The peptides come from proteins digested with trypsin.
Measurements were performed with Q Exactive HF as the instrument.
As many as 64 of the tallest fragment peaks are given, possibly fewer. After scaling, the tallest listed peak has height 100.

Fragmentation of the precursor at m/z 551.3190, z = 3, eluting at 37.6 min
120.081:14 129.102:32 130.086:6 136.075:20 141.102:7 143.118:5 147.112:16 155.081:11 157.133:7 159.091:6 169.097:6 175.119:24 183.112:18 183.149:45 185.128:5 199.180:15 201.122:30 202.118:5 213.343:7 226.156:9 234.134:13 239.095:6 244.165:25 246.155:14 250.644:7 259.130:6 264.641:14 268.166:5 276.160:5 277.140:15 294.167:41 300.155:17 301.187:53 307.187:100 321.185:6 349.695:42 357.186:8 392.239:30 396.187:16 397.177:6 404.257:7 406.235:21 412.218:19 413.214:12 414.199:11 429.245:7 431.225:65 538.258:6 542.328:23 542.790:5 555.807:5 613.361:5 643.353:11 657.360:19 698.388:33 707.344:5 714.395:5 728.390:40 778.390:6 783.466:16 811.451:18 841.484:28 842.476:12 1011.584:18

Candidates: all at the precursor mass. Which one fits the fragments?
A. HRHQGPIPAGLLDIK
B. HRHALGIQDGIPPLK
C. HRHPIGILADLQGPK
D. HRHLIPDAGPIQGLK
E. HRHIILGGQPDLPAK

Choice C (HRHPIGILADLQGPK). Ion types: b and y; matched: 4 for A, 3 for B, 17 for C, 5 for D and 3 for E.

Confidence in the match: very strong, 99%
Matched peaks: 129.102 = y1-H2O; 130.086 = y1-NH3; 147.112 = y1; 155.081 = internal-GP; 157.133 = internal-LA-CO; 185.128 = internal-LA; 226.156 = y2-H2O; 244.165 = y2; 264.641 = b4 2+; 268.166 = internal-PIG; 276.160 = b2-H2O; 277.140 = b2-NH3; 294.167 = b2; 300.155 = internal-LAD; 301.187 = y3; 321.185 = b5 2+; 349.695 = b6 2+; 406.235 = b7 2+; 412.218 = y4-NH3; 413.214 = b3-H2O; 414.199 = b3-NH3; 429.245 = y4; 431.225 = b3; 542.328 = y5; 555.807 = b10 2+; 657.360 = y6; 698.388 = b6; 728.390 = y7; 841.484 = y8; 1011.584 = y10